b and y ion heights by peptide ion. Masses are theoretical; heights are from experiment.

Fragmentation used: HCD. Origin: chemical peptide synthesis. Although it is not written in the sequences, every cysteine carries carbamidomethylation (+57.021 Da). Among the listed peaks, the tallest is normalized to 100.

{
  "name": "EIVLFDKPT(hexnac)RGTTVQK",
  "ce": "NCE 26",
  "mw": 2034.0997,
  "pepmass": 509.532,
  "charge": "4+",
  "mz": [147.11,243.13,440.25,478.59,527.61,565.31,595.82,598.33,636.03,659.87,717.38,790.92],
  "y": [4.0,7.0,4.0,10.0,70.0,100.0,10.0,75.0,3.0,5.0,6.0,8.0],
  "ion": ["y1","b2","y10+++","y11+++","y12+++","y13+++","y9++","y14+++","y15+++","y10++","b6","y12++"]
}

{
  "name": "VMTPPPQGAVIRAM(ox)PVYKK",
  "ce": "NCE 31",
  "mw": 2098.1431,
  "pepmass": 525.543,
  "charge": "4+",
  "mz": [147.11,212.14,231.12,275.21,332.16,407.58,429.22,438.27,504.79,525.30,526.27,557.65,561.33,590.00,610.86,623.32,623.69,624.35,634.39,646.38,667.37,674.89,733.39,738.92,751.38,787.45,808.40,835.97,884.50],
  "y": [27.0,2.0,43.0,10.0,15.0,3.0,5.0,10.0,3.0,77.0,37.0,83.0,24.0,69.0,32.0,11.0,11.0,7.0,8.0,11.0,2.0,100.0,4.0,23.0,2.0,37.0,5.0,58.0,4.0],
  "ion": ["y1","y5+++","b2","y2","b3","y10+++","b4","y3","y8++","y14+++","b5","y15+++","y9++","y16+++","y10++","b6","y17+++","b12++","y5","y11++","y18+++","y12++","b14++","y13++","b7","y14++","b8","y15++","y16++"]
}

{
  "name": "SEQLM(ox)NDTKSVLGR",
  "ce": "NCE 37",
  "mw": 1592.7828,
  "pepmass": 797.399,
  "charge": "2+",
  "mz": [175.12,217.08,232.14,345.14,345.22,444.29,458.22,495.27,531.32,568.79,605.26,625.33,659.42,760.47,875.49,989.54,1136.57,1249.66],
  "y": [31.2,57.5,50.0,92.5,46.2,26.2,23.8,11.2,77.5,13.7,3.8,10.0,31.2,91.3,45.0,100.0,23.8,8.8],
  "ion": ["y1","b2","y2","b3","y3","y4","b4","y9++","y5","y10++","b5","y11++","y6","y7","y8","y9","y10","y11"]
}

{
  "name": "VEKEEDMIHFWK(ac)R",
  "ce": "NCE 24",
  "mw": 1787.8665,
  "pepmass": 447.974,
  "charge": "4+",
  "mz": [175.12,229.12,339.69,345.22,365.67,371.17,408.22,464.76,520.93,530.28,531.30,556.26,563.94,587.79,652.32,678.37,716.84,730.33,815.43,861.37,974.45],
  "y": [2.0,5.0,8.0,4.0,2.0,2.0,17.0,7.0,48.0,18.0,18.0,4.0,100.0,15.0,11.0,23.0,37.0,2.0,8.0,2.0,2.0],
  "ion": ["y1","b2","y4++","y2","b6++","b9+++","y5++","y6++","y11+++","y7++","y3","b9++","y12+++","y8++","y9++","y4","y10++","b6","y5","b7","b8"]
}

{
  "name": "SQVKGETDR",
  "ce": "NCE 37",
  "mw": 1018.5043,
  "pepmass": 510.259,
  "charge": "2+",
  "mz": [175.12,216.10,290.15,315.17,353.18,391.19,402.71,520.24,577.26,629.33,705.35,804.42,845.40],
  "y": [31.0,100.0,2.0,9.0,14.0,12.0,7.0,6.0,89.0,1.0,75.0,54.0,1.0],
  "ion": ["y1","b2","y2","b3","y6++","y3","y7++","y4","y5","b6","y6","y7","b8"]
}

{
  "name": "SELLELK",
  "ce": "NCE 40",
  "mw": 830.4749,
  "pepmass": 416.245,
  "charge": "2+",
  "mz": [147.11,217.08,260.20,330.17,389.24,502.32,615.41,744.45],
  "y": [75.0,75.0,100.0,7.0,22.0,34.0,21.0,2.0],
  "ion": ["y1","b2","y2","b3","y3","y4","y5","y6"]
}

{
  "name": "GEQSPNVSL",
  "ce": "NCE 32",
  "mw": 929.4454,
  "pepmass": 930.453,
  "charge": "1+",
  "mz": [187.07,219.13,315.13,318.20,402.16,432.25,499.21,529.30,613.26,616.33,712.33,799.36],
  "y": [9.0,4.0,18.0,3.0,27.0,3.0,3.0,100.0,5.0,12.0,34.0,6.0],
  "ion": ["b2","y2","b3","y3","b4","y4","b5","y5","b6","y6","b7","b8"]
}

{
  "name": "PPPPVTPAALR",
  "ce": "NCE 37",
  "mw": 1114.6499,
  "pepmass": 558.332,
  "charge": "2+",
  "mz": [175.12,195.11,264.17,314.69,412.75,430.28,461.28,509.81,527.33,628.38,727.45,824.50,921.55,1018.60],
  "y": [8.0,17.0,3.0,2.0,25.0,2.0,100.0,20.0,31.0,29.0,16.0,80.0,78.0,10.0],
  "ion": ["y1","b2","y5++","y6++","y8++","y4","y9++","y10++","y5","y6","y7","y8","y9","y10"]
}

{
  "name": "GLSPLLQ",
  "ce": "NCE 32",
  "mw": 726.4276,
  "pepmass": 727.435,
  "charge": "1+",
  "mz": [147.08,171.11,258.14,260.16,355.20,373.24,468.28,470.30,557.33,581.37],
  "y": [16.0,5.0,8.0,58.0,11.0,4.0,27.0,100.0,11.0,23.0],
  "ion": ["y1","b2","b3","y2","b4","y3","b5","y4","y5","b6"]
}

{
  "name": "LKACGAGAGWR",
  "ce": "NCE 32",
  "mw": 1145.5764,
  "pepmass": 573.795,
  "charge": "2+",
  "mz": [175.12,242.19,313.22,418.22,473.25,489.26,517.25,546.28,617.32,674.34,834.37,905.40,1033.50],
  "y": [4.0,15.0,7.0,2.0,1.0,2.0,37.0,9.0,5.0,21.0,35.0,100.0,2.0],
  "ion": ["y1","b2","b3","y3","b4","y4","y10++","y5","y6","y7","y8","y9","y10"]
}